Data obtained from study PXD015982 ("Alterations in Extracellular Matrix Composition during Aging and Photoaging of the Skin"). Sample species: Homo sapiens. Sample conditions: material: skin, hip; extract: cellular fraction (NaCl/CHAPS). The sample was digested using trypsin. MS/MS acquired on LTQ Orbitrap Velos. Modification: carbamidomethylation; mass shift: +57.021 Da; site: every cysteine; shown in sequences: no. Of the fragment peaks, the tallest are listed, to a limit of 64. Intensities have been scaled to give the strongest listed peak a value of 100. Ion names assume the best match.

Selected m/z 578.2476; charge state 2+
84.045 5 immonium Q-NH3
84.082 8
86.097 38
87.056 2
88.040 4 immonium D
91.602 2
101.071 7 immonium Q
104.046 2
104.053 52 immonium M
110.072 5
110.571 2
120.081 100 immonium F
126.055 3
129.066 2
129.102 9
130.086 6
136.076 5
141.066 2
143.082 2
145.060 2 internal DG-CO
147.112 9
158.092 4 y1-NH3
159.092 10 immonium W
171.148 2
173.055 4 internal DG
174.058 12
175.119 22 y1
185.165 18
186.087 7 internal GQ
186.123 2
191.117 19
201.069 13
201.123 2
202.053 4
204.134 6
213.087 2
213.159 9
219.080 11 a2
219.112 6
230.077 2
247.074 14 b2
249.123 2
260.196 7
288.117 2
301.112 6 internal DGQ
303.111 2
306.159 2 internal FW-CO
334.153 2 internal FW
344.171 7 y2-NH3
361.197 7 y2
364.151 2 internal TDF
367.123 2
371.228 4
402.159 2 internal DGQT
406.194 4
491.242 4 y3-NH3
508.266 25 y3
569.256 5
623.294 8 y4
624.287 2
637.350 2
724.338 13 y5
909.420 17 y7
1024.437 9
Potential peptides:
- MDGQTDFWR: 99%
Error: -0.7 ppm
Intensity explained: 59%
Backbone bonds with an ion: 6 of 8
Organism: Homo sapiens
Measured neutral mass: 1154.481 Da
Order taken from the database: M1-D2, G3-Q4